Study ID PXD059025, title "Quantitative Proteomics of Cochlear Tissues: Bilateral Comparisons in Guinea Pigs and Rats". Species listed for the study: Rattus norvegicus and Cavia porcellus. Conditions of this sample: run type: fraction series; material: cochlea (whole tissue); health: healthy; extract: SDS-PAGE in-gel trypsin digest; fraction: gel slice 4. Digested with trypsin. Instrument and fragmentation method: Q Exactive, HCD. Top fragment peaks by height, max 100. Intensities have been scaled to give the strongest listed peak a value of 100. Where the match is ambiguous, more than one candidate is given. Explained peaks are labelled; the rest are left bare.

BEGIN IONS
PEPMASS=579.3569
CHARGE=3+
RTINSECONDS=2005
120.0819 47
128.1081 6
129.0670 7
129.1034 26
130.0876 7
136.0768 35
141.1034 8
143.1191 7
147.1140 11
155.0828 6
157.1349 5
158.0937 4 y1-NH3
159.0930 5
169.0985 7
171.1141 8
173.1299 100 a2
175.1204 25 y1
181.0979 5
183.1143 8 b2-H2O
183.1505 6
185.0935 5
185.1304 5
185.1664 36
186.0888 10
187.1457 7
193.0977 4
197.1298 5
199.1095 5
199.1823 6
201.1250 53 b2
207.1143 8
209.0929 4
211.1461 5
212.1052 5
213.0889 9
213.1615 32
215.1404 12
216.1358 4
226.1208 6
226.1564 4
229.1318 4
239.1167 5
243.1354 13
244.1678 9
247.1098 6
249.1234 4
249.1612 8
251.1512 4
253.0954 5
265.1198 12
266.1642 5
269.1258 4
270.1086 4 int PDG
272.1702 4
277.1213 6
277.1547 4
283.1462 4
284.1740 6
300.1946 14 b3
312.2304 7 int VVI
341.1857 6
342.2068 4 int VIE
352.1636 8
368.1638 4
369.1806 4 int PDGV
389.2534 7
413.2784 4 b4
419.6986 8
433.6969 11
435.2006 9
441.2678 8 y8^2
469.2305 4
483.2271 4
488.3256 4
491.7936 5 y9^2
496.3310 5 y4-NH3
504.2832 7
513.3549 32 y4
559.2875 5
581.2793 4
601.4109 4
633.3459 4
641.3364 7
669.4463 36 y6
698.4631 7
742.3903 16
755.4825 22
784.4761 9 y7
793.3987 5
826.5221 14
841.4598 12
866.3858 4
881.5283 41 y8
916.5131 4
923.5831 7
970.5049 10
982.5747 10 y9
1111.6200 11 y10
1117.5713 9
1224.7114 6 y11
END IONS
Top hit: TVVIVIETPDGVPIKR - confident
PTMs: none
Formula: C79H138N20O23
Mass error: +14.1 ppm
Matched intensity: 37%
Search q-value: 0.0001
Species: Rattus norvegicus